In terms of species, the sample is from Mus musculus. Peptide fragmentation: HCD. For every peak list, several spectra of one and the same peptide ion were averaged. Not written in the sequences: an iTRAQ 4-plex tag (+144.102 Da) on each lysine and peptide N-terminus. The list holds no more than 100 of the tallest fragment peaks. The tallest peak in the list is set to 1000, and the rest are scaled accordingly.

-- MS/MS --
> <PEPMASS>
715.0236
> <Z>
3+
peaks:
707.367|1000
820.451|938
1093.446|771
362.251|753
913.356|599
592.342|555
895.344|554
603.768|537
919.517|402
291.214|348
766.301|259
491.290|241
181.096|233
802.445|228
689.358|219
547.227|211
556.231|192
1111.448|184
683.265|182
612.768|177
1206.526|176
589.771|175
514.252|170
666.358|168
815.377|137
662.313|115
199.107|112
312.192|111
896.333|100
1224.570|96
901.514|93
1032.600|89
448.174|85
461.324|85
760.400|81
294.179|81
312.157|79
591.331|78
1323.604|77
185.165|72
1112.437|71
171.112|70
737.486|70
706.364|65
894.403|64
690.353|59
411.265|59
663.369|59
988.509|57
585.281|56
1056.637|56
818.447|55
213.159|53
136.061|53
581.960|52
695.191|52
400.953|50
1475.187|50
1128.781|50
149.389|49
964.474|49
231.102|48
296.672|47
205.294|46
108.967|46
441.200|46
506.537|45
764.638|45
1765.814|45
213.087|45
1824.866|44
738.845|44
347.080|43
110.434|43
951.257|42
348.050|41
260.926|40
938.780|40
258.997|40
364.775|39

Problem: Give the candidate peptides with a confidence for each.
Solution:
- NS[+79.9663]WATEPTLVLDTEAK, high, 99%

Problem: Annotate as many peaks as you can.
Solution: 171.11: int(PT-CO), 181.10: int(PT-H2O), 185.17: int(LV-CO), 199.11: int(PT), 213.09: int(TE-H2O), 213.16: int(LV), 231.10: int(TE), 291.21: y1, 294.18: int(PTL-H2O), 296.67: y4++, 312.19: int(PTL), 362.25: y2, 411.27: int(PTLV), 491.29: y3, 514.25: b3-H3PO4, 585.28: b4-H3PO4, 592.34: y4, 683.27: b4, 689.36: y5-H2O, 690.35: y5-H2O 13C, 707.37: y5, 766.30: b5-H2O, 802.45: y6-H2O, 815.38: b6-H3PO4, 820.45: y6, 895.34: b6-H2O, 896.33: b6-NH3, 901.51: y7-H2O, 913.36: b6, 919.52: y7, 1032.60: y8, 1093.45: b8-H2O, 1111.45: b8, 1112.44: b8 13C, 1206.53: b9-H2O, 1323.60: b10